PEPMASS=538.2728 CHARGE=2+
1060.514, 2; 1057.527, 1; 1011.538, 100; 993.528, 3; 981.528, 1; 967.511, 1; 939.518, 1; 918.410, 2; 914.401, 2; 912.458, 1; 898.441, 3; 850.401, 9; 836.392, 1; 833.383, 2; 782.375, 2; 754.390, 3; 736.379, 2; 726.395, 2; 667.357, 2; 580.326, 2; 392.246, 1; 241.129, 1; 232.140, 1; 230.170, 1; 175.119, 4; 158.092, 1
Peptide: (tmtpro)-STSSSM(ox)R
P(correct): 90%
Other possibilities: none found
Modifications: a TMTpro tag on the N-terminus and oxidation on M6 | Molecular formula: C35[13C]7H75N11[15N]2O17S | Monoisotopic mass: 1074.5300 Da | Intensity explained: 12% | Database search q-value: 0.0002 | From protein: Keratin, type II cytoskeletal 1 (Krt1, P04104) | Species: Mus musculus | Neutral mass: 1074.531 Da | Residues whose order the peaks leave open: T2-S3
Annotated peaks: y_1 175.12, b_5 754.39, b_4 667.36, a_5 726.40, b_3 580.33, b_5-H2O 736.38, y_1-NH3 158.09, b_1 392.25

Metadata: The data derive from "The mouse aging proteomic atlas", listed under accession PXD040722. The specimen is from Mus musculus. The sample: strain: C57BL/6J; genotype: wild type; mixed in run: ages 6, 15, 24 and 30 months. The proteins had been digested by trypsin. Mass spectrometer: Orbitrap Fusion Lumos.